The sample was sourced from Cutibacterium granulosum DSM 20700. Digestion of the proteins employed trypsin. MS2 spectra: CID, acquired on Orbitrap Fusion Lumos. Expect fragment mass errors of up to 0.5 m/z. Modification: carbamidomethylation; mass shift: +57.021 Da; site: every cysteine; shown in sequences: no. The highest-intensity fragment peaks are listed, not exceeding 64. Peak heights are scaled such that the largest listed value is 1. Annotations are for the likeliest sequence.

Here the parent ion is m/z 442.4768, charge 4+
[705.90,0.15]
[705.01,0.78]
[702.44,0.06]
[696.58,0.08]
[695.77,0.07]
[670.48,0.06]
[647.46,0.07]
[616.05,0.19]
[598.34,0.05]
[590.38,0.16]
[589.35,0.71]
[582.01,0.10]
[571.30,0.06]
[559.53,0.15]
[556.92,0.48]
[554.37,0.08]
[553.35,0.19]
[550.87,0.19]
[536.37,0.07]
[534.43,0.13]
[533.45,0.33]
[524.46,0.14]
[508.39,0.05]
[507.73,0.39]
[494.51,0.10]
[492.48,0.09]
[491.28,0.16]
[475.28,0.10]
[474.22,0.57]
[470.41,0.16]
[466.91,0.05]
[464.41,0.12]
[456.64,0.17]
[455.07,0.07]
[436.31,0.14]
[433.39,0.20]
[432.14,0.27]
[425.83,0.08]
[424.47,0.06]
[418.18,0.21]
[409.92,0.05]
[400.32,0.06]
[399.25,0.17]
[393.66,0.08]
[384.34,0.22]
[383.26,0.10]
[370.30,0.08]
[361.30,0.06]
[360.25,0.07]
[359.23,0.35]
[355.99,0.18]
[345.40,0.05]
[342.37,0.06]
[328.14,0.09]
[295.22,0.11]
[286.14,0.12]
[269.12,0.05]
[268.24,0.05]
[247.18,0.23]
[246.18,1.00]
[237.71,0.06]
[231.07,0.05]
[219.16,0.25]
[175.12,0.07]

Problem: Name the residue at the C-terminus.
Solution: Arginine, written R.

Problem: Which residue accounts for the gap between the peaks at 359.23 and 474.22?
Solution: Taking the difference yields 114.99, in agreement with aspartate (D), residue mass 115.03.

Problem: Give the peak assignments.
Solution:
* 246.18 = y2
* 705.01 = b12++
* 589.35 = y5
* 474.22 = y4
* 556.92 = y14+++
* 507.73 = y13+++
* 359.23 = y3
* 533.45 = b9++
* 219.16 = a2
* 590.38 = y5 isotope
* 524.46 = b9-H2O++
* 295.22 = y5++
* 475.28 = y4 isotope
* 647.46 = b11++
* 175.12 = y1
* 360.25 = y3 isotope
* 571.30 = y5-H2O
* 702.44 = y6

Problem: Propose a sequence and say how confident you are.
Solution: VFSPRPHDEIDDLAR
Chance of being right: 99%
Lower-ranked matches: none in contention

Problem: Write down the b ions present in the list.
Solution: b9, b11 and b12.

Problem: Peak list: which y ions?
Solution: y1, y2, y3, y4, y5, y6, y13 and y14.

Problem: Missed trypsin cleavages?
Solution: No missed sites.

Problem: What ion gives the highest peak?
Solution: The m/z 246.18 peak is y2, meaning the last 2 residues (AR), charge 1+.